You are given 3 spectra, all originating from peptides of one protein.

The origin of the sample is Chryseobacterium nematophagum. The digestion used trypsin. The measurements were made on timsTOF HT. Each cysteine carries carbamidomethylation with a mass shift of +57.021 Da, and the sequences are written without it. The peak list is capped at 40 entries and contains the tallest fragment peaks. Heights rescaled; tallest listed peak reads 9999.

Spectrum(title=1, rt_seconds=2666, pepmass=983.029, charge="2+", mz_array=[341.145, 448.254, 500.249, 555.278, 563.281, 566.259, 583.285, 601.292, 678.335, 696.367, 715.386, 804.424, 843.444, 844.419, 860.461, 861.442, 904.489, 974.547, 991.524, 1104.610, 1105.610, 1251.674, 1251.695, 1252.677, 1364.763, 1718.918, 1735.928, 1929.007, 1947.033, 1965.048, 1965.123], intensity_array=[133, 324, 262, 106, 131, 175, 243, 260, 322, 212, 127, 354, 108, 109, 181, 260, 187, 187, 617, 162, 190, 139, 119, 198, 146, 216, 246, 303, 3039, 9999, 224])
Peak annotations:
448.254: y4
563.281: y5 +D
904.489: y8 +VKN
991.524: y9 +S
1104.610: y10 +I
1251.674: y11 +F
1364.763: y12 +L
1735.928: y16
500.249: b5
601.292: b6 +T
861.442: b8 +LF
974.547: b9 +I
1718.918: y16-NH3
341.145: b3-NH3
583.285: b6-H2O
696.367: b7-H2O
843.444: b8-H2O
844.419: b8-NH3
1965.048: prec
1105.610: y10 isotope
1252.677: y11 isotope
Likeliest peptide: QTQAATLFISVKNDGPFK
Reliability: very strong, 99%

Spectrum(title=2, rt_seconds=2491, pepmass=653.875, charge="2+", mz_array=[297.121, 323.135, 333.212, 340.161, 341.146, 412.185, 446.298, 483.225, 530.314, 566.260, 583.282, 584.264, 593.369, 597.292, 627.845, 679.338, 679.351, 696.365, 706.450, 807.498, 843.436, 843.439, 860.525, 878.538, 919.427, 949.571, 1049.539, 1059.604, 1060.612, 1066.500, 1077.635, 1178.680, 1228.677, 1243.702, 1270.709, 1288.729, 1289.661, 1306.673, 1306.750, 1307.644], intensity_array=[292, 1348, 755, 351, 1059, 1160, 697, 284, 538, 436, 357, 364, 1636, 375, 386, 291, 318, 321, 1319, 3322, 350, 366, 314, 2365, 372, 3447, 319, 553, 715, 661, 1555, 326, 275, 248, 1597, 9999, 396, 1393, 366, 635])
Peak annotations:
333.212: y3 +SVK
446.298: y4 +I
593.369: y5 +F
706.450: y6 +L
807.498: y7 +T
878.538: y8 +A
949.571: y9 +A
1077.635: y10 +Q
1178.680: y11 +T
860.525: y8-H2O
1060.612: y10-NH3
530.314: y10-H2O++
340.161: b3-H2O
341.146: b3-NH3
412.185: b4-NH3
483.225: b5-NH3
583.282: b6-H2O
584.264: b6-NH3
696.365: b7-H2O
843.436: b8-H2O
Likeliest peptide: QTQAATLFISVK
Reliability: very strong, 99%

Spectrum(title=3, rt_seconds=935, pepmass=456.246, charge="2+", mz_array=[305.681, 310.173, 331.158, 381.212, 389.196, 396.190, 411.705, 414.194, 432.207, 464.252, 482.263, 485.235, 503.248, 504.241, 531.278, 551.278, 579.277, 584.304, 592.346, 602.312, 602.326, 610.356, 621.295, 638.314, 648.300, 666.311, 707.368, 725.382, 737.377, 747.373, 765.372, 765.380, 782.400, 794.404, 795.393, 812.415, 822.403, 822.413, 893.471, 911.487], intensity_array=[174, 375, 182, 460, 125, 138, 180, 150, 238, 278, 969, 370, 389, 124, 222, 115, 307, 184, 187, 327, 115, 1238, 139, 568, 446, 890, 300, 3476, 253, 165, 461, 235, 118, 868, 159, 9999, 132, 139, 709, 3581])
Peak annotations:
310.173: y2 +YK
381.212: y3 +A
482.263: y4 +T
610.356: y5 +K
305.681: y5++
725.382: y6 +D
812.415: y7 +S
531.278: b5
602.312: b6 +A
765.380: b7 +Y
464.252: y4-H2O
592.346: y5-H2O
707.368: y6-H2O
794.404: y7-H2O
795.393: y7-NH3
584.304: b6-H2O
747.373: b7-H2O
737.377: a7
911.487: prec
432.207: internal-SDKT
Likeliest peptide: VSDKTAYK
Reliability: very strong, 99%

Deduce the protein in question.
T9SS C-terminal target domain-containing protein (D1632_17430, A0A3M7L5T4).

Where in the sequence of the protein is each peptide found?
QTQAATLFISVK (532-543), QTQAATLFISVKNDGPFK (532-549), VSDKTAYK (913-920).

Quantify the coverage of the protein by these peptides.
3% of the sequence (26 out of 968 residues).